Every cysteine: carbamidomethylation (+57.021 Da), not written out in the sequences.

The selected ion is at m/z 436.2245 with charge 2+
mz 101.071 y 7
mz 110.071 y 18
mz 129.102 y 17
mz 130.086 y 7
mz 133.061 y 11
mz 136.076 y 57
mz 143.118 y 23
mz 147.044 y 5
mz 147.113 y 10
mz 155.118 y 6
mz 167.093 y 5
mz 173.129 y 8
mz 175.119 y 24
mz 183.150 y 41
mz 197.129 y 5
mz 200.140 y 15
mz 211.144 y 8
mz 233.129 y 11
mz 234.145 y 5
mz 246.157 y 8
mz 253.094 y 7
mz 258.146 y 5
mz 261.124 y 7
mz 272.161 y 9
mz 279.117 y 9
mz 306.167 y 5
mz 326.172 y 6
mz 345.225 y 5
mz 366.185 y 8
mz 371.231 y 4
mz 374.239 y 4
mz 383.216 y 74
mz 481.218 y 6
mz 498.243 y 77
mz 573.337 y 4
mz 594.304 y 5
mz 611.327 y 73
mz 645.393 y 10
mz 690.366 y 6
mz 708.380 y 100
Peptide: YPIDHAR
Match probability: 0.99
Modified residues: none
Elemental formula: C39H58N12O11
Monoisotopic mass: 870.4348 Da
Mass error: -0.4 ppm
Matched intensity: 76%
Bonds covered: 6 of 6
Species: Mus musculus
Measured neutral mass: 870.434 Da
Explained peaks:
imm(H): 110.071
imm(Y): 136.076
y1: 175.119
int. PI-CO: 183.150
int. PI: 211.144
a2: 233.129
y2: 246.157
int. DH: 253.094
b2: 261.124
y5^2+: 306.167
int. PID: 326.172
y3-NH3: 366.185
y3: 383.216
y4-NH3: 481.218
y4: 498.243
y5-NH3: 594.304
y5: 611.327
y6-H2O: 690.366
y6: 708.380

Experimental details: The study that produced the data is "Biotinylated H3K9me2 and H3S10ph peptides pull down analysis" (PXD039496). The origin of the sample is Mus musculus. Enzymatic digestion was performed using trypsin. Spectra were acquired on Orbitrap Fusion Lumos. The software merged each recognised isotope cluster into one peak at charge 1.